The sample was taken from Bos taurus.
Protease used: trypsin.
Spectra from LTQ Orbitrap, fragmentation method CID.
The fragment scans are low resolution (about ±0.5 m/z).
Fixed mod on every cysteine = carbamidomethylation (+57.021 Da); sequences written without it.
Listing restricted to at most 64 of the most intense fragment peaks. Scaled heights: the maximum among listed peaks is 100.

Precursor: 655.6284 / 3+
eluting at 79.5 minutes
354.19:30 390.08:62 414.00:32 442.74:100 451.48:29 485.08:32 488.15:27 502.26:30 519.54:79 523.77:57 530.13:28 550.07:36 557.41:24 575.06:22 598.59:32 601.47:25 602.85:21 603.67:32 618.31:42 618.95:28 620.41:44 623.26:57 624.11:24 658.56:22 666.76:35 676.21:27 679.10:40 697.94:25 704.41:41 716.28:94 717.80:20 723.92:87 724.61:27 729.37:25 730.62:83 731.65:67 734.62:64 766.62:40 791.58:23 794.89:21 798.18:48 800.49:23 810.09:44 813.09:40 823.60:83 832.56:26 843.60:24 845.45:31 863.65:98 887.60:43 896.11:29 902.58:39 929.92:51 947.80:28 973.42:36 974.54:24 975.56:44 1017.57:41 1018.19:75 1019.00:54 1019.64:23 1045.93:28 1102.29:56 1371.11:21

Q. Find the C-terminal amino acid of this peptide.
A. R = arginine.

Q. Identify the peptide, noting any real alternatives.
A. {"[Acetyl]-MKPAMETAAEENTEQSR": 0.99}

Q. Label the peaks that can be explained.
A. y4 519.54 | y5 620.41 | y6 734.62 | y7 863.65 | y11(2+) 618.31 | y15(2+) 832.56 | b5 601.47 | b6 730.62 | b8 902.58 | b13(2+) 723.92 | b16(2+) 896.11 | b15-18(2+) 843.60

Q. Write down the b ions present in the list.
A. b5, b6, b8, b13 and b16.